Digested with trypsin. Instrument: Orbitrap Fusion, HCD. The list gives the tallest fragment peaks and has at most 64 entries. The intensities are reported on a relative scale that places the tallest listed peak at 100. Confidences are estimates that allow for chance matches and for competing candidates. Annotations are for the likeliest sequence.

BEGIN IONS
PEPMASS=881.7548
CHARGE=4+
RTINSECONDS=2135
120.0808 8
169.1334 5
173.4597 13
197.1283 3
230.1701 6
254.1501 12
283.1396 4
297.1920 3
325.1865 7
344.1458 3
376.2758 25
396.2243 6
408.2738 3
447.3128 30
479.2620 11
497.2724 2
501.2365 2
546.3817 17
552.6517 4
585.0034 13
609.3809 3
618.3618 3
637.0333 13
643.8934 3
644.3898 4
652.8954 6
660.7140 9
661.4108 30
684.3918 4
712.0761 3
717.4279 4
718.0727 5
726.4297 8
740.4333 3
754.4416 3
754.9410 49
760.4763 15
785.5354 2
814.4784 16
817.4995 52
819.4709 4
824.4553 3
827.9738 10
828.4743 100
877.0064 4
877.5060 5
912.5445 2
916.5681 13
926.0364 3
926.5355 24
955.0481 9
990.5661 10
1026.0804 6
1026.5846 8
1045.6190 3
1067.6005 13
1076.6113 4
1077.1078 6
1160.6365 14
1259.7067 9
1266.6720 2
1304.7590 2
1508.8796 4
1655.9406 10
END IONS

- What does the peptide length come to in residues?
  Peptide length = 28 residues.

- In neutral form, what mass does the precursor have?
  3522.990 Da = 4 × (m/z − 1.00728).

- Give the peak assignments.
  y1 +K(tmt) 376.2758; y2 +A 447.3128; y3 +V 546.3817; y4 +D 661.4108; y5 +V 760.4763; y6 +G 817.4995; y7 +V 916.5681; y8 +E 1045.6190; y9 +D 1160.6365; y10 +V 1259.7067; b3++ +(tmt)-K(tmt)LD 408.2738; b7++ 609.3809; b8++ +S 652.8954; b9++ +F 726.4297; b10 +G 1508.8796; b10++ 754.9410; b11 +F 1655.9406; b11++ 828.4743; b12++ +P 877.0064; b13++ +V 926.5355; b14++ +G 955.0481; b15++ +A 990.5661; b16++ +A 1026.0804; b17++ +T 1076.6113; b8-H2O++ 643.8934; b9-H2O++ 717.4279; b11-H2O++ 819.4709; b17-H2O++ 1067.6005; internal PV-CO 169.1334; internal PV 197.1283; internal PVG 254.1501; internal PVGA 325.1865; internal VDE 344.1458; internal PVGAA 396.2243; internal PVGAAT 497.2724; Imm-F 120.0808; intact tag 230.1701; b8-H2O++ isotope 644.3898; b12++ isotope 877.5060; b16++ isotope 1026.5846; b17++ isotope 1077.1078

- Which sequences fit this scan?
  #1 (tmt)-K(tmt)LDSLTTSFGFPVGAATLVDEVGVDVAK(tmt): 99%